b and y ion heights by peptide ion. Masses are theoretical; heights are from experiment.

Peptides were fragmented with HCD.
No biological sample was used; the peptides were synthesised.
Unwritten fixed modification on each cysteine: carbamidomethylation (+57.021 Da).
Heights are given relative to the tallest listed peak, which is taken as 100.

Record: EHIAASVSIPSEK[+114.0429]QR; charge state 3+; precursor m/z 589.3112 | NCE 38
ion 175.12: 6 y1+
ion 267.11: 22 b2+
ion 303.18: 3 y2+
ion 380.19: 25 b3+
ion 381.20: 4 y5++
ion 398.20: 2 b8++
ion 429.73: 32 y6++
ion 451.23: 12 b4+
ion 522.27: 18 b5+
ion 545.32: 10 y3+
ion 609.30: 16 b6+
ion 674.36: 10 y4+
ion 708.37: 4 b7+
ion 761.39: 37 y5+
ion 795.40: 7 b8+
ion 796.41: 2 b14++
ion 858.44: 100 y6+
ion 971.53: 2 y7+
ion 1058.56: 3 y8+

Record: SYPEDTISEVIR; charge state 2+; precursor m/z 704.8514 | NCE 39
ion 175.12: 45 y1+
ion 251.10: 7 b2+
ion 288.20: 8 y2+
ion 387.27: 20 y3+
ion 516.31: 10 y4+
ion 579.80: 5 y10++
ion 603.35: 63 y5+
ion 716.43: 37 y6+
ion 817.48: 70 y7+
ion 932.50: 100 y8+
ion 1061.55: 74 y9+
ion 1158.60: 59 y10+

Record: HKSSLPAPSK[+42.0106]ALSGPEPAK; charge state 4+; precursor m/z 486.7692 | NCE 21
ion 147.11: 2 y1+
ion 271.15: 6 y5++
ion 277.16: 3 b5++
ion 299.66: 4 y6++
ion 315.20: 7 y3+
ion 325.68: 1 b6++
ion 343.18: 7 y7++
ion 353.19: 14 b3+
ion 359.20: 10 b10+++
ion 361.20: 11 b7++
ion 382.88: 18 b11+++
ion 399.72: 5 y8++
ion 420.58: 5 b12+++
ion 444.25: 2 y4+
ion 449.59: 11 b13+++
ion 453.25: 6 b9++
ion 468.59: 2 b14+++
ion 538.30: 27 b10++
ion 541.30: 15 y5+
ion 553.31: 6 b5+
ion 573.82: 100 b11++
ion 598.32: 28 y6+
ion 612.34: 12 y12++
ion 630.36: 14 b12++
ion 647.85: 2 y13++
ion 673.88: 3 b13++
ion 685.35: 63 y7+
ion 696.38: 3 y14++
ion 702.39: 2 b14++
ion 721.40: 4 b7+
ion 798.44: 12 y8+
ion 869.47: 3 y9+

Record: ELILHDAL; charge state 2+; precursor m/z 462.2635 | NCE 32
ion 132.10: 84 y1+
ion 203.14: 6 y2+
ion 243.13: 36 b2+
ion 341.20: 8 y6++
ion 455.22: 100 y4+
ion 568.31: 69 y5+
ion 681.39: 65 y6+
ion 721.39: 5 b6+
ion 792.43: 7 b7+
ion 794.48: 7 y7+

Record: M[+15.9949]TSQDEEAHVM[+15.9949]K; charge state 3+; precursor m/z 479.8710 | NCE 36
ion 147.11: 85 y1+
ion 249.09: 66 b2+
ion 265.64: 43 y4++
ion 294.15: 100 y2+
ion 301.16: 34 y5++
ion 336.12: 5 b3+
ion 365.68: 18 y6++
ion 393.22: 88 y3+
ion 430.20: 19 y7++
ion 487.72: 31 y8++
ion 530.28: 80 y4+
ion 595.26: 25 y10++
ion 601.31: 71 y5+
ion 730.36: 47 y6+
ion 859.40: 29 y7+
ion 974.42: 81 y8+

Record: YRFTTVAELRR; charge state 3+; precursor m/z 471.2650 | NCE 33
ion 175.12: 52 y1+
ion 222.66: 100 y3++
ion 284.65: 2 b4++
ion 287.18: 4 y4++
ion 320.17: 9 b2+
ion 322.70: 11 y5++
ion 331.22: 4 y2+
ion 335.17: 2 b5++
ion 372.23: 5 y6++
ion 420.22: 1 b7++
ion 422.75: 8 y7++
ion 444.30: 9 y3+
ion 467.24: 3 b3+
ion 473.28: 21 y8++
ion 546.81: 71 y9++
ion 568.29: 10 b4+
ion 573.35: 9 y4+
ion 619.34: 21 b10++
ion 644.38: 14 y5+
ion 669.34: 37 b5+
ion 743.45: 2 y6+
ion 768.40: 13 b6+
ion 839.44: 8 b7+
ion 844.50: 1 y7+
ion 968.48: 23 b8+
ion 1081.57: 1 b9+

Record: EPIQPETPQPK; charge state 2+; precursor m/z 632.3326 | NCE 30
ion 147.11: 1 y1+
ion 227.10: 3 b2+
ion 244.17: 14 y2+
ion 340.19: 2 b3+
ion 398.71: 7 y7++
ion 468.25: 4 b4+
ion 469.28: 15 y4+
ion 567.81: 3 y10++
ion 570.32: 10 y5+
ion 699.37: 3 y6+
ion 796.42: 100 y7+
ion 924.48: 6 y8+
ion 1020.50: 2 b9+
ion 1037.56: 4 y9+